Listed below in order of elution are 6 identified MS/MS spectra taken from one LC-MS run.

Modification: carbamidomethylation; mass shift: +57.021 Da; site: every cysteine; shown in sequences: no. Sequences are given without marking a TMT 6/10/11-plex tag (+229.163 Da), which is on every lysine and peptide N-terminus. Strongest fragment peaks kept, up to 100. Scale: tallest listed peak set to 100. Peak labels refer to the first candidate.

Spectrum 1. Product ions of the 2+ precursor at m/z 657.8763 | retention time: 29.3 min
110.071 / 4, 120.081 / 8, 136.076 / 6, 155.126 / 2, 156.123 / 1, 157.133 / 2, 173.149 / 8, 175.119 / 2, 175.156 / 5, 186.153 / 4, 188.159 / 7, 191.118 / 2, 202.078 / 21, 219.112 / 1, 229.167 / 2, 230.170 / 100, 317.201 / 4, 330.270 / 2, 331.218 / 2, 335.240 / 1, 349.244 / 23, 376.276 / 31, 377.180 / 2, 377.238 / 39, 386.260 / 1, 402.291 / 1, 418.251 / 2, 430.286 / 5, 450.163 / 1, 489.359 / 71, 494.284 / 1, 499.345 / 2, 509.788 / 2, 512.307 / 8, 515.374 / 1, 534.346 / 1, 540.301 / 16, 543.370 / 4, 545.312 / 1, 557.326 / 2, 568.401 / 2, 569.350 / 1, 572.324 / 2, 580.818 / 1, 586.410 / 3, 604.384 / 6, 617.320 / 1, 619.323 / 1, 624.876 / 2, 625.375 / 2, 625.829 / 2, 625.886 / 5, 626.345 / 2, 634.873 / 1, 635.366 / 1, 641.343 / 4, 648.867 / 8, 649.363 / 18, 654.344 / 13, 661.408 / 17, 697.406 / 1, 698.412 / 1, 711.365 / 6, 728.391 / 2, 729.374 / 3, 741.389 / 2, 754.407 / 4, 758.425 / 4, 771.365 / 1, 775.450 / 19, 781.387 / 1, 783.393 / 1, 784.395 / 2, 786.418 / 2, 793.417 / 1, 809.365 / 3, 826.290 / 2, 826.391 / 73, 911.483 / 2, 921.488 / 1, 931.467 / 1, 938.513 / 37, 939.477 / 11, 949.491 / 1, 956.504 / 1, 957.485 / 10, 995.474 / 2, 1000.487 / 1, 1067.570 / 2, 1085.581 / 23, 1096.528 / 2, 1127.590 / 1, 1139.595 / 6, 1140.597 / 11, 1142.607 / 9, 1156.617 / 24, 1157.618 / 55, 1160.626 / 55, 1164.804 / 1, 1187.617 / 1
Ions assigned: y1 at 376.276, y2 at 489.359, y3 at 604.384, y4 at 661.408, y5 at 775.450, y6 at 938.513, b1 at 377.238, b2 at 540.301, b3 at 654.344, b4 at 711.365, b5 at 826.391, b6 at 939.477, y5-NH3 at 758.425, y6-NH3 at 921.488, b5-NH3 at 809.365, a1 at 349.244, a2 at 512.307, a3 at 626.345, a6 at 911.483, precursor-H2O²⁺ at 648.867, precursor-NH3²⁺ at 649.363, int(YNGD) at 450.163, immonium F at 120.081, immonium Y at 136.076, tag ion at 230.170
Best hit: FYNGDLK
Assignment confidence: high
Modifications: only the fixed ones
Chemical formula: C56[13C]8H97N11[15N]2O16
Mass error: -0.4 ppm
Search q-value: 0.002

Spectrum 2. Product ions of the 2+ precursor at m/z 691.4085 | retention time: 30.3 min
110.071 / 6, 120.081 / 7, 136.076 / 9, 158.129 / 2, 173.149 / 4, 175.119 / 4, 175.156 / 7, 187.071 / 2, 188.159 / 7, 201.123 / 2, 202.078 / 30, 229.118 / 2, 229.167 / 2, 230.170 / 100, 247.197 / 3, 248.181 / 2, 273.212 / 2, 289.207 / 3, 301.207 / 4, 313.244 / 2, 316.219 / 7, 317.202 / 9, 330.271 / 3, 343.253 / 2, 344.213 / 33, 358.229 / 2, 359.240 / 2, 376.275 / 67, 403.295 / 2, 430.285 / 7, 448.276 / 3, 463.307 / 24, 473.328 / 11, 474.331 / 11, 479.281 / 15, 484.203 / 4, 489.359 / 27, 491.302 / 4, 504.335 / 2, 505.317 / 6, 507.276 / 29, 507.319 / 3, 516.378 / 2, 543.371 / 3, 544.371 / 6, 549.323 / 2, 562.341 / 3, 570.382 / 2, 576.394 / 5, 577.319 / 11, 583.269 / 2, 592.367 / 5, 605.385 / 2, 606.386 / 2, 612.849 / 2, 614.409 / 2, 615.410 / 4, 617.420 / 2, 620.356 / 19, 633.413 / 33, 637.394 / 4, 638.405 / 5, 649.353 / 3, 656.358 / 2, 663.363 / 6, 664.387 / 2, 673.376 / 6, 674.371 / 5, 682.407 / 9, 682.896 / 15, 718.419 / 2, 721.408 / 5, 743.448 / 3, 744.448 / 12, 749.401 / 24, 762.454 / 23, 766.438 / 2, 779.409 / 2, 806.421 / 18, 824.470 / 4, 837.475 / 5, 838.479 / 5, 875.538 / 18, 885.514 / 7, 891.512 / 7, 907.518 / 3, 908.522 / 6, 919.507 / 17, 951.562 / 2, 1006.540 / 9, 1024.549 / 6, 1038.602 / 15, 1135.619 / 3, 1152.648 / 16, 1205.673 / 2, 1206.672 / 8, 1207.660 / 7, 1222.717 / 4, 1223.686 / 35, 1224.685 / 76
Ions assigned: y1 at 376.275, y2 at 463.307, y3 at 576.394, y4 at 633.413, y5 at 762.454, y6 at 875.538, y7 at 1038.602, b1 at 344.213, b2 at 507.276, b3 at 620.356, b4 at 749.401, b5 at 806.421, b6 at 919.507, b7 at 1006.540, y5-H2O at 744.448, a1 at 316.219, a2 at 479.281, a3 at 592.367, a4 at 721.408, a6 at 891.512, precursor-H2O²⁺ at 682.407, precursor-NH3²⁺ at 682.896, int(EG) at 187.071, int(IS) at 201.123, immonium Y at 136.076, tag ion at 230.170
Best hit: NYLEGISK
Assignment confidence: high
Modifications: only the fixed ones
Chemical formula: C57[13C]8H106N12[15N]2O18
Mass error: +0.4 ppm
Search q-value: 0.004

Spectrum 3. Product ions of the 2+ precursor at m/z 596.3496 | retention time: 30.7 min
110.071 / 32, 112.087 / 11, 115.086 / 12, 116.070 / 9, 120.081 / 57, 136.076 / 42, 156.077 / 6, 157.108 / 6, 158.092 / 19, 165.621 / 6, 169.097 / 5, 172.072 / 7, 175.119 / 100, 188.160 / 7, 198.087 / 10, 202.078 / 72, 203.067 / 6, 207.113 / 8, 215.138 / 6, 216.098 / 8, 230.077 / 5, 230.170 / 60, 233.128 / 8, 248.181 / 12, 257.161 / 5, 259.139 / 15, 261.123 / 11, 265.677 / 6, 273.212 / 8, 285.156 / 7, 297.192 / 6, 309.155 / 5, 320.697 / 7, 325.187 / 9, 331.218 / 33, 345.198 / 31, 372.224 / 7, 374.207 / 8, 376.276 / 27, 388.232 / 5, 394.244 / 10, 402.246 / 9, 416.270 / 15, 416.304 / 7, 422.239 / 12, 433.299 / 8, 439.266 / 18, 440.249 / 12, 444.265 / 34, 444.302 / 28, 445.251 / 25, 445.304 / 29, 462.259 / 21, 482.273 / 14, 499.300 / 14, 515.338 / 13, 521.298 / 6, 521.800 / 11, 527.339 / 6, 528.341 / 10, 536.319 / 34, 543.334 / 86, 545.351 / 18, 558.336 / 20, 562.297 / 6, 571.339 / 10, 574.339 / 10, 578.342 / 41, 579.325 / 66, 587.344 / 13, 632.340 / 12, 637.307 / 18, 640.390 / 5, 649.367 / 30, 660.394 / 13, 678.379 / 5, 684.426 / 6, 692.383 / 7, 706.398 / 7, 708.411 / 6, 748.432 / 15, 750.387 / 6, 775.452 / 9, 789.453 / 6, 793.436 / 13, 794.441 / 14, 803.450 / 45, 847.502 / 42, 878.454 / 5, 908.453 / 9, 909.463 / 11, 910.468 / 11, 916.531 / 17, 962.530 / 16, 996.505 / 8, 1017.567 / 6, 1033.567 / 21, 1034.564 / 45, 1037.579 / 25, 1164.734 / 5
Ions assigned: y1 at 175.119, y5 at 649.367, y5²⁺ at 325.187, y6 at 748.432, y7 at 847.502, b1 at 345.198, b2 at 444.265, b3 at 543.334, b4 at 640.390, b5 at 803.450, b6 at 916.531, y1-H2O at 157.108, y1-NH3 at 158.092, y2-NH3 at 259.139, y3-NH3 at 372.224, y5-NH3 at 632.340, a2 at 416.270, a3 at 515.338, a5 at 775.452, precursor-H2O²⁺ at 587.344, int(PYL) at 374.207, immonium R-NH3 at 112.087, immonium Y at 136.076, tag ion at 230.170
Best hit: DVVPYLTR
Assignment confidence: high
Modifications: only the fixed ones
Chemical formula: C52[13C]4H91N12[15N]O15
Mass error: -1.3 ppm
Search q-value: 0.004

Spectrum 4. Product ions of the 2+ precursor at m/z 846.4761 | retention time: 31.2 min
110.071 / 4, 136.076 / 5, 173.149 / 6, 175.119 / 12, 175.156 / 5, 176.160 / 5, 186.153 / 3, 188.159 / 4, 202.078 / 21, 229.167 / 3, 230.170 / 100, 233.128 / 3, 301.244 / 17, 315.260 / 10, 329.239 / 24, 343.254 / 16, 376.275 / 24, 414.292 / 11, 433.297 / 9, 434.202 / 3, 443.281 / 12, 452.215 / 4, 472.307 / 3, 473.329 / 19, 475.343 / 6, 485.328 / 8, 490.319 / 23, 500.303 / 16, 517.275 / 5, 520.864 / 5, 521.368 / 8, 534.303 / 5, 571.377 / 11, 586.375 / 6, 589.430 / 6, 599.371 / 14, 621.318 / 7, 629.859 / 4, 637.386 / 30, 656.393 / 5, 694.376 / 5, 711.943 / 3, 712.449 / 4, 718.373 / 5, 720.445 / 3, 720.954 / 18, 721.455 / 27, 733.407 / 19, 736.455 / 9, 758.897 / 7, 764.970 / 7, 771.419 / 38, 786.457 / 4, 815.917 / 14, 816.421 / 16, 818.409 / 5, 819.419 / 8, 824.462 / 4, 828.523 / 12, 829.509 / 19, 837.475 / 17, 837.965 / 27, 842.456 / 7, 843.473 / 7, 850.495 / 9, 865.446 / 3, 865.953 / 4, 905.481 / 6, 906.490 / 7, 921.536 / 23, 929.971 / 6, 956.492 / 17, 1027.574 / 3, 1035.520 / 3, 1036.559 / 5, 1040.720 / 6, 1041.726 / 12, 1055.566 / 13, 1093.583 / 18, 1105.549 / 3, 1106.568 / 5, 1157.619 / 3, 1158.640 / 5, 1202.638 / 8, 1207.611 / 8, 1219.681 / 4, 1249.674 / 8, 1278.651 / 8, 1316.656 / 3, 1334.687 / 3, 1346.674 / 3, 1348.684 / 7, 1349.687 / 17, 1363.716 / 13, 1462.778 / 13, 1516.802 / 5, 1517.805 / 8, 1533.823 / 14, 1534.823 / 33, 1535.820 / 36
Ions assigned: y1 at 376.275, y2 at 433.297, y3 at 490.319, y4 at 637.386, y5 at 736.455, y6 at 850.495, y7 at 921.536, y8 at 1036.559, y9 at 1093.583, y11 at 1249.674, y12 at 1363.716, b1 at 329.239, b2 at 443.281, b3 at 500.303, b4 at 599.371, b5 at 656.393, b6 at 771.419, b7 at 842.456, b8 at 956.492, b9 at 1055.566, b10 at 1202.638, a1 at 301.244, a3 at 472.307, a4 at 571.377, a9 at 1027.574, precursor-H2O²⁺ at 837.475, precursor-NH3²⁺ at 837.965, tag ion at 230.170
Best hit: VNGVGDANVFGGK
Assignment confidence: very high
Modifications: only the fixed ones
Chemical formula: C69[13C]8H124N18[15N]2O22
Mass error: -1.9 ppm
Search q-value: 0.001

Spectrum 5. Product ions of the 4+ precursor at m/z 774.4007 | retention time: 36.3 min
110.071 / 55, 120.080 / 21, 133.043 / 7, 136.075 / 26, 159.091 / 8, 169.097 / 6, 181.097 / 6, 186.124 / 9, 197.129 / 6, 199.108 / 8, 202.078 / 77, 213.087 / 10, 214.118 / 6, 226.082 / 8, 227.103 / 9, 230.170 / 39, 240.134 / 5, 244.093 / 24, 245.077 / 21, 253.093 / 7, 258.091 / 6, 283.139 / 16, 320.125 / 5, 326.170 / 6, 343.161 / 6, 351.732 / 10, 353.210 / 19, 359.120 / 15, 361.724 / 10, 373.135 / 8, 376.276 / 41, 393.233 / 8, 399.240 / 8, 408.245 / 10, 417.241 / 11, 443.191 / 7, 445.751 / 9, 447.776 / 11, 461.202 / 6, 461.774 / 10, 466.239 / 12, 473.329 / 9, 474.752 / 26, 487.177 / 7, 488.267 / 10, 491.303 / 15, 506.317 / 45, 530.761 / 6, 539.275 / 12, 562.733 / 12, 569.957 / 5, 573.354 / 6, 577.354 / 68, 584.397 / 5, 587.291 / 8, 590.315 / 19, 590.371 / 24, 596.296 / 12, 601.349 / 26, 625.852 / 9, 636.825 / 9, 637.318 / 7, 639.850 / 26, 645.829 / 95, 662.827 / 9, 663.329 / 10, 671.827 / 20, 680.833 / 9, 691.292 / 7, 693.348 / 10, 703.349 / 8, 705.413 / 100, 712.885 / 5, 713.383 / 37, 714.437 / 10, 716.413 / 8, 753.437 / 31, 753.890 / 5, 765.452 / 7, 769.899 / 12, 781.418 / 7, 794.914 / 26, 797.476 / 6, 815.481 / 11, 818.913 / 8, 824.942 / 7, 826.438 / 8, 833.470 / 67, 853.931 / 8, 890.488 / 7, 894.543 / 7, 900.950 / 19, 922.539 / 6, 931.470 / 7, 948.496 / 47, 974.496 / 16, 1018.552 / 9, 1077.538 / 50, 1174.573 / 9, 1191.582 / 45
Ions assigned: y1 at 376.276, y2 at 491.303, y3 at 590.371, y4 at 753.437, y5 at 890.488, y5²⁺ at 445.751, y7 at 1018.552, y11²⁺ at 753.890, b2²⁺ at 351.732, b4 at 922.539, b4²⁺ at 461.774, b6²⁺ at 590.315, b7²⁺ at 639.850, b8²⁺ at 713.383, b9²⁺ at 794.914, b11²⁺ at 900.950, b12-H2O²⁺ at 948.496, a4 at 894.543, precursor-H2O⁴⁺ at 769.899, int(PDL) at 326.170, immonium H at 110.071, immonium F at 120.080, immonium C(cam) at 133.043, immonium Y at 136.075, tag ion at 230.170
Best hit: KDGYPCVFYPDLYGAHYVDK
Assignment confidence: very high
Modifications: only the fixed ones
Chemical formula: C137[13C]12H215N28[15N]3O38S
Mass error: -4.6 ppm
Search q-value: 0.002

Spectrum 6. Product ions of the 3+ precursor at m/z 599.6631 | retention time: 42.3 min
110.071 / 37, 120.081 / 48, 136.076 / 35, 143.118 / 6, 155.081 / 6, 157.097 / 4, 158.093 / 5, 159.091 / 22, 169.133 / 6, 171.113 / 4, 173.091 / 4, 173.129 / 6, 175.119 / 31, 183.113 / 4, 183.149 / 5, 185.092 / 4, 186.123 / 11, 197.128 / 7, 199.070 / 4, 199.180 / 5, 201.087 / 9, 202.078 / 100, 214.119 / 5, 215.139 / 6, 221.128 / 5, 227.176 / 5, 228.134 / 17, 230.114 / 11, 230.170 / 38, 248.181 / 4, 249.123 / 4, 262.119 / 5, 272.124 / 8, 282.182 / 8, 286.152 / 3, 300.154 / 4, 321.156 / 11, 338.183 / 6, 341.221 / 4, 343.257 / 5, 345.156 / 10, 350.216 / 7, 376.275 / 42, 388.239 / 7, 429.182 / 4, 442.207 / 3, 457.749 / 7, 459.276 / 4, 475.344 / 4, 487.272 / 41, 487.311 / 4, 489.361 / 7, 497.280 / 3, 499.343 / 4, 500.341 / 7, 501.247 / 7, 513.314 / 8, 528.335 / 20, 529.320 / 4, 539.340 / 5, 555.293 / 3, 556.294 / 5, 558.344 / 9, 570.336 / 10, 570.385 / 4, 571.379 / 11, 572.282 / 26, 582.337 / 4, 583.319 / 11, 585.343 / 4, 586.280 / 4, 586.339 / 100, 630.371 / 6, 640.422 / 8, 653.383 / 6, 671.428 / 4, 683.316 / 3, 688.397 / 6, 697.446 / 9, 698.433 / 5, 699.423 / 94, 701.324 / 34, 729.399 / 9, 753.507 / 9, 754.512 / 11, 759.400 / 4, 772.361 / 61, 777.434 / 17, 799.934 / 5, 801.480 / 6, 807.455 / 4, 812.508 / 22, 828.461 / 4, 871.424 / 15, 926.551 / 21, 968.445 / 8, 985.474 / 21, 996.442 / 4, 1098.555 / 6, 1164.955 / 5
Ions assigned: y1 at 175.119, y2 at 338.183, y3 at 501.247, y4 at 572.282, y5 at 701.324, y6 at 772.361, y7 at 871.424, y8 at 985.474, y9 at 1098.555, b3 at 487.272, b4 at 586.339, b5 at 699.423, b6 at 812.508, b7 at 926.551, y1-NH3 at 158.093, y2-NH3 at 321.156, y5-H2O at 683.316, y8-NH3 at 968.445, a3 at 459.276, a4 at 558.344, a5 at 671.428, int(VA-CO) at 143.118, int(VA) at 171.113, int(AE-CO) at 173.091, int(NV-CO) at 186.123, int(LL-CO) at 199.180, int(AE) at 201.087, int(NV) at 214.119, int(LL) at 227.176, int(LN) at 228.134, int(AEA) at 272.124, int(AEV) at 300.154, int(LLN) at 341.221, immonium Y at 136.076, tag ion at 230.170
Best hit: GAEVLLNVAEAYYR
Assignment confidence: very high
Modifications: only the fixed ones
Chemical formula: C79[13C]4H130N19[15N]O24
Mass error: +0.2 ppm
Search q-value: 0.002
Source protein: RagB/SusD family nutrient uptake outer membrane protein (EU348_04205, A0A411DJG9)

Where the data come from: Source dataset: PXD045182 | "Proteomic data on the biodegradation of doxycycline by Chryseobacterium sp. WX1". Sample source (organism): Chryseobacterium sp. P567. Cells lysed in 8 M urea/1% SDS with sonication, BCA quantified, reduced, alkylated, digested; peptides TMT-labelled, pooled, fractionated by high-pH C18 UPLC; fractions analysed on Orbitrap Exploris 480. The sample: strain: WX1; material: cells; time: 24 h; medium: doxycycline degradation medium. Protease: trypsin. Spectra were acquired by HCD fragmentation; the instrument was Orbitrap Exploris 480.